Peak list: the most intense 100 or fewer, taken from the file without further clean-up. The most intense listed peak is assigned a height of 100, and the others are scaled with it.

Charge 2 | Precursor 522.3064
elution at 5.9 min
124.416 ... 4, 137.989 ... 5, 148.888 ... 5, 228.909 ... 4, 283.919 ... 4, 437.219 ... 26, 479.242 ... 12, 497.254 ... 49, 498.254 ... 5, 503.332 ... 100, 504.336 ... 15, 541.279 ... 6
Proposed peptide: TPEGRRSLK (prob. 60%)
Observed mass: 1042.598 Da
Labelled peaks: {"503.332": "y4", "504.336": "y4 13C", "541.279": "b5"}

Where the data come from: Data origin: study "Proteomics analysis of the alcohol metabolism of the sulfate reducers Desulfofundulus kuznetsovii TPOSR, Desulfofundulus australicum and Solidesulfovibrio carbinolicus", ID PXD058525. Experimental condition: material: cells; genotype: wild type; treatment: electron donor: methanol; dose: 20 mM; medium: sulfate basal medium with cobalt and vitamin B12; time: mid-exponential phase. Enzyme: trypsin. Setup: Orbitrap Exploris 480, HCD.